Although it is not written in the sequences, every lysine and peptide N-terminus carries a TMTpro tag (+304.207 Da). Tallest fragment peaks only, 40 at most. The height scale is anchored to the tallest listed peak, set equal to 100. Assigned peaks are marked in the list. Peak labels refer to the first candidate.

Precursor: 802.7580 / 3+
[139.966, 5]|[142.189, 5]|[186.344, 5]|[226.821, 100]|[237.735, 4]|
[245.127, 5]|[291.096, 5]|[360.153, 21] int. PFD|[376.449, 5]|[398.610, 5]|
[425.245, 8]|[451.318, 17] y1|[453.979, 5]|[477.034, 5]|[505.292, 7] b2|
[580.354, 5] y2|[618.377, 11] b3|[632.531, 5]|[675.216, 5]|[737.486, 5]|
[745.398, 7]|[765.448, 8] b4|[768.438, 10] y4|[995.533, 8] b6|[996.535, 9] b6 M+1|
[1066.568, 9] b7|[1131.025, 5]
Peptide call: EALFTEAPFDVNSTEK [secure]
Modified residues: only the fixed ones
Precursor mass error: -3.7 ppm
Share of listed intensity explained: 36%
Protein's organism: Bdellovibrio bacteriovorus
Residues the ladder does not order: E1-A2, T5-E6, P8-N12, S13-T14

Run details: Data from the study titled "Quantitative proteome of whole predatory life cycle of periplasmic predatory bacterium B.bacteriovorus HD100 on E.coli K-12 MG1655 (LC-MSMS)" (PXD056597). The sample analysed here came from Bdellovibrio bacteriovorus HD100. Recorded for this sample: strain: HD100 and K-12 MG1655; material: cell pellet; genotype: wild type; medium: Ca/HEPES buffer. Digestion enzyme: trypsin. The peptides were measured on Orbitrap Fusion Lumos.